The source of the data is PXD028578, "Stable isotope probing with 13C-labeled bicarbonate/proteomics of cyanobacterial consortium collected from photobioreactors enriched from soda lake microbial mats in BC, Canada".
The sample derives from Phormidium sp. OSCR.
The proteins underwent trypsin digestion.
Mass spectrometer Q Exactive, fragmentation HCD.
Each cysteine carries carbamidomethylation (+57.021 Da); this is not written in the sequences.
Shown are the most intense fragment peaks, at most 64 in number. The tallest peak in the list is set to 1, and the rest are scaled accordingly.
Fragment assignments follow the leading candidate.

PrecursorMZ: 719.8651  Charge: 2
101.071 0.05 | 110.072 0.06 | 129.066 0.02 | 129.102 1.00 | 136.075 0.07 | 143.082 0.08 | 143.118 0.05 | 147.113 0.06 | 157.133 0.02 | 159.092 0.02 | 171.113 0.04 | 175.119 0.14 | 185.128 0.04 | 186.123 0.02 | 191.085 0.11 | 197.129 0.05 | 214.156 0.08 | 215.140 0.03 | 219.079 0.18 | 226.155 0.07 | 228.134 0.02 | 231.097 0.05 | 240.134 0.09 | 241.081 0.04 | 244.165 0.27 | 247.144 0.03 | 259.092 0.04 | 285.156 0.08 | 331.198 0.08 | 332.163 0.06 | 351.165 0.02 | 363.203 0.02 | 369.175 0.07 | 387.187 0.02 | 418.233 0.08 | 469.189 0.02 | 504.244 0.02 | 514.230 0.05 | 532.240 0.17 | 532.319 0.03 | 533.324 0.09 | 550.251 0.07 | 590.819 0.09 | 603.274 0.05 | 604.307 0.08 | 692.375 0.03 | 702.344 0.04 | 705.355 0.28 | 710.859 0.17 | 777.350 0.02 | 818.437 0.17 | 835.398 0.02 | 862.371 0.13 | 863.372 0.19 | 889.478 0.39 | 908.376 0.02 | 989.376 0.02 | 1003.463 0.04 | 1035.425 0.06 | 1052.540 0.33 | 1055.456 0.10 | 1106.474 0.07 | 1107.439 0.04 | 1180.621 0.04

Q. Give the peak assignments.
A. y1 147.113, y2 244.165, y3 331.198, y4 418.233, y5 604.307, y6 705.355, y7 818.437, y8 889.478, y9 1052.540, y10²⁺ 590.819, b2 259.092, b3 387.187, b4 550.251, y1-H2O 129.102, y2-H2O 226.155, b2-H2O 241.081, b3-H2O 369.175, b4-H2O 532.240, b5-H2O 603.274, a2 231.097, prec-H2O²⁺ 710.859, int. AI-CO 157.133, int. AI 185.128, int. IT-H2O 197.129, int. IT 215.140, int. KYA 363.203, imm(Y) 136.075, imm(W) 159.092

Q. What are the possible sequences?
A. EEKYAITWSSPK - 0.99